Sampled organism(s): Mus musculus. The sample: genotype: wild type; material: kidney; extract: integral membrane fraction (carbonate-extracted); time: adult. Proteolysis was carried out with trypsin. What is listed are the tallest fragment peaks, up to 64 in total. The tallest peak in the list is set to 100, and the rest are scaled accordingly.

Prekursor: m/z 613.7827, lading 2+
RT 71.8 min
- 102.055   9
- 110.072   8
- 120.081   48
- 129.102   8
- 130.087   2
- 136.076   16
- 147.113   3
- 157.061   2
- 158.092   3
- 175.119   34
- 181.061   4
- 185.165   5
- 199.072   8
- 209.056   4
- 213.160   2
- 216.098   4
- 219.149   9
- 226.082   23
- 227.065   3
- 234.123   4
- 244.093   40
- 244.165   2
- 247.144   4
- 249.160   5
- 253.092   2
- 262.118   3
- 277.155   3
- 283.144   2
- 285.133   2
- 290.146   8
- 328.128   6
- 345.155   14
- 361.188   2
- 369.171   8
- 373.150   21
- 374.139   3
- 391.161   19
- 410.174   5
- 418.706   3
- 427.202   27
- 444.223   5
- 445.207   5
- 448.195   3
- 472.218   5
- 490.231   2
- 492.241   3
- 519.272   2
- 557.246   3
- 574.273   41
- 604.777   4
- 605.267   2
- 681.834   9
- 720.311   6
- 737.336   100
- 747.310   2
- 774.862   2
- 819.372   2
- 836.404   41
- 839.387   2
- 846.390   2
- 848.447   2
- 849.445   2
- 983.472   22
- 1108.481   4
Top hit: ENFVYFHDR [firm]
Modifications: none | Monoisotopic mass: 1225.5516 Da | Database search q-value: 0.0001 | Source protein: Long-chain fatty acid transport protein 2 (Slc27a2, O35488) | Residues: 472-480 | Organism: Mus musculus | Observed mass: 1225.551 Da | Order not fixed by the main ion series: E1-N2
Fragment matches:
y5: 737.336
F immonium: 120.081
y4: 574.273
y6: 836.404
b2: 244.093
y1: 175.119
y3: 427.202
b2-H2O: 226.082
y7: 983.472
b3-H2O: 373.150
b3: 391.161
Y immonium: 136.076
int. FV-CO: 219.149
a1: 102.055
H immonium: 110.072
y2: 290.146
y5++: 369.171
y5-NH3: 720.311
y3-NH3: 410.174
b4-H2O: 472.218
a2: 216.098
precursor-H2O++: 604.777
int. NF-CO: 234.123
int. FV: 247.144
y6++: 418.706
y7++: 492.241
int. NF: 262.118
b2-NH3: 227.065
y4-NH3: 557.246
y1-NH3: 158.092
int. YFH: 448.195
int. NFV: 361.188
y6-NH3: 819.372
int. HD: 253.092
int. FH: 285.133
b4: 490.231
precursor-NH3++: 605.267